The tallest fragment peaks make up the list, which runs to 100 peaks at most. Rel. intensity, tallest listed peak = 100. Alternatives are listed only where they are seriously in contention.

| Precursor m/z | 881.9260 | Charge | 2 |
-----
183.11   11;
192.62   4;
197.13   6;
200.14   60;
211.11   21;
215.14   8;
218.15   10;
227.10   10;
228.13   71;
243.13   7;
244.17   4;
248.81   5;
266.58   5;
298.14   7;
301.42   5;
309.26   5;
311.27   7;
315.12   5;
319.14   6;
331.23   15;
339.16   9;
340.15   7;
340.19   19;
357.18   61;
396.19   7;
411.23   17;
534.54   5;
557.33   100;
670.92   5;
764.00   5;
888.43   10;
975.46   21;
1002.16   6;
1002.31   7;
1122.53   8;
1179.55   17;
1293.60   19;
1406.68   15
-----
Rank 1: NLEINGFSESDPELAK
Assignment confidence: 0.99
PTMs: none; Precursor mass error: -2.6 ppm; Cleavages seen: 10 of 15; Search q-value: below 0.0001; Taxon: Chlorobaculum tepidum
Fragment assignments: a2 200.14, b2-NH3 211.11, int. LE-CO 215.14, y2 218.15, int. PE 227.10, b2 228.13, int. LE 243.13, int. NGF 319.14, y3 331.23, b3-H2O 339.16, b3-NH3 340.15, int. PEL 340.19, b3 357.18, int. PELA 411.23, y5 557.33, y8 888.43, y9 975.46, y10 1122.53, y11 1179.55, y12 1293.60, y13 1406.68

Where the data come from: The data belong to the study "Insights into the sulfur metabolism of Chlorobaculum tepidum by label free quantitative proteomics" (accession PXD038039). The material is from Chlorobaculum tepidum TLS. Sample conditions: material: whole cell lysate; time: 40 hours post incubation. Enzymatic digestion was performed using trypsin. Fragmentation method: HCD.